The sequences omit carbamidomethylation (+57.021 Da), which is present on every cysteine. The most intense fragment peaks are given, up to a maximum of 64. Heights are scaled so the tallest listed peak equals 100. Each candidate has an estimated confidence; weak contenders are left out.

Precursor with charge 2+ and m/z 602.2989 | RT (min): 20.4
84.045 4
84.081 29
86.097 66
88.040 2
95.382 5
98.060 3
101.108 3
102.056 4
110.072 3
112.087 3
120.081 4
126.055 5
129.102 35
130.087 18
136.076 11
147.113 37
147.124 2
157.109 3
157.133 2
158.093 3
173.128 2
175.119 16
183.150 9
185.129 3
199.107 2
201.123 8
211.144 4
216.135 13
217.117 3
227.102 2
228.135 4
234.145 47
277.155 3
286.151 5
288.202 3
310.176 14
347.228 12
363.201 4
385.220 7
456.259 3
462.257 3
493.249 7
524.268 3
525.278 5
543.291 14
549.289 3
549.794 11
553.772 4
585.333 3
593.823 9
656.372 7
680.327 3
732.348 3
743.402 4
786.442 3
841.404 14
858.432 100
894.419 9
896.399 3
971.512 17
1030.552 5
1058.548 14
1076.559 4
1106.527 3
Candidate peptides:
1. PPIEGGEVDYK [almost certain]
Mods: none
Calculated monoisotopic mass: 1202.5819 Da
Precursor mass error: +1.1 ppm
Backbone bonds with an ion: 5 of 10
Peak identities:
- 84.045: E-H2O immonium
- 84.081: K-NH3 immonium
- 86.097: L/I immonium
- 88.040: D immonium
- 101.108: K immonium
- 102.056: E immonium
- 129.102: y1-H2O
- 130.087: y1-NH3
- 136.076: Y immonium
- 147.113: y1
- 310.176: y2
- 524.268: y4
- 553.772: y10²⁺
- 680.327: b7
- 894.419: b9
- 896.399: y8
- 1106.527: y10

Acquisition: Proteolytic enzyme: trypsin. Fragmentation type: HCD.